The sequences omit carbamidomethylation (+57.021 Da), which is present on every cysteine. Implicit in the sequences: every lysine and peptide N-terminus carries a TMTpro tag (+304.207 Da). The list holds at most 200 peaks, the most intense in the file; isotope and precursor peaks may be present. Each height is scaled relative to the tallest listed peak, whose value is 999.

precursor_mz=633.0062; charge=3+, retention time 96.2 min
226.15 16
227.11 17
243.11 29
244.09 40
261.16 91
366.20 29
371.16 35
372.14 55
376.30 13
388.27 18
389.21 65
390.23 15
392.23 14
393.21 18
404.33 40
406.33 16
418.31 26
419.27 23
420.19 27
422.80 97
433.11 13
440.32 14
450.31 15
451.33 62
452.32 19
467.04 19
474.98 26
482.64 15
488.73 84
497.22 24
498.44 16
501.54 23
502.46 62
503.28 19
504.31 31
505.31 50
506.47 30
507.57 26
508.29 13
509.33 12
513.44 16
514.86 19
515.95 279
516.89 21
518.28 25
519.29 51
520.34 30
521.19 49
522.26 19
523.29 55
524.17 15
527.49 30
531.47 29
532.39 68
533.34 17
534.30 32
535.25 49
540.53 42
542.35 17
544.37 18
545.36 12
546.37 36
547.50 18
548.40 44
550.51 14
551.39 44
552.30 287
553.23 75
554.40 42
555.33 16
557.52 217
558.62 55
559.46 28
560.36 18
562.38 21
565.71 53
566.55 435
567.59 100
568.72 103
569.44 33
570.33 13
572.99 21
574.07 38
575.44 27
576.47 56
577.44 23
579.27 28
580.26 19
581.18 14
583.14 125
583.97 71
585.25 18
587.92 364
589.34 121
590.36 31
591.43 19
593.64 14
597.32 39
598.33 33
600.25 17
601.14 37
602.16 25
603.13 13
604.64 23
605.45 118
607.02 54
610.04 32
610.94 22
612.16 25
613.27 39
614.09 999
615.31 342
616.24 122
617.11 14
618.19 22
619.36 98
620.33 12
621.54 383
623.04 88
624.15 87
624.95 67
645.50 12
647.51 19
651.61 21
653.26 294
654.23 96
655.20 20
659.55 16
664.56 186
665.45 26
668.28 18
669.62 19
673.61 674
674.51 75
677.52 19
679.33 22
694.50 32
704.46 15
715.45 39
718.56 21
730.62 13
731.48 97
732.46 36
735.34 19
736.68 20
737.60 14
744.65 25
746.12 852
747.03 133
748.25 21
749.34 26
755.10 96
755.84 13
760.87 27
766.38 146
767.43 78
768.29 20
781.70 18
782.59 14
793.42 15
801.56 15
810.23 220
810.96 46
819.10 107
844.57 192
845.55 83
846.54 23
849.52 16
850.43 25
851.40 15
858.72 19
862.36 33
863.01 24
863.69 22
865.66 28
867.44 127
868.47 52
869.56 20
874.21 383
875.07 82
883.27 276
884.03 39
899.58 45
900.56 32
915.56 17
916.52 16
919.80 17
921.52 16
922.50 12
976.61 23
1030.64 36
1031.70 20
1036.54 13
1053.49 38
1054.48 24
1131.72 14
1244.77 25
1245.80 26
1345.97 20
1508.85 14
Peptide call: SLPEIWTLTYQQN (confidence 90%)
Molecular formula: C81[13C]7H134N18[15N]2O26 | Intensity explained: 54% | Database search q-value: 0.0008 | Species: Homo sapiens | Observed mass: 1895.997 Da | Specificity: one end was not made by the enzyme | Residues whose order the peaks leave open: S1-L2, P3-E4
Assigned peaks: y2-H2O at 243.11; y2 at 261.16; y3-H2O at 371.16; y3-NH3 at 372.14; y3 at 389.21; y3 M+1 at 390.23; b5^2 at 422.80; b2 at 505.31; b6^2 at 515.95; y4-H2O at 534.30; y4-NH3 at 535.25; y4 at 552.30; y4 M+1 at 553.23; b7-H2O^2 at 557.52; b7^2 at 566.55; b8-H2O^2 at 614.09; b8^2 at 623.04; y5 at 653.26; y5 M+1 at 654.23; b9-H2O^2 at 664.56; b9^2 at 673.61; b4 at 731.48; b4 M+1 at 732.46; b10-H2O^2 at 746.12; b10^2 at 755.10; y6 at 766.38; y6 M+1 at 767.43; b11-H2O^2 at 810.23; b11^2 at 819.10; b5 at 844.57; b5 M+1 at 845.55; y7 at 867.44; y7 M+1 at 868.47; b12-H2O^2 at 874.21; b12^2 at 883.27; b6 at 1030.64; b6 M+1 at 1031.70; y8 at 1053.49; y8 M+1 at 1054.48; b8 at 1244.77

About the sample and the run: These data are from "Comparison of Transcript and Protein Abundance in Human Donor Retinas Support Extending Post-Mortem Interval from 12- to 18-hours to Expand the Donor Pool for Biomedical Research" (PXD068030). Sample from Homo sapiens. Sample details: material: retina (macular punch inferior to fovea); mixed in multiplex: post-mortem interval 12 h and 18 h, 7 donors; fraction: high pH fraction 30% acetonitrile. Digestion: trypsin. Instrument: Orbitrap Eclipse (fragmentation by CID). Expect fragment mass errors of up to 0.5 m/z.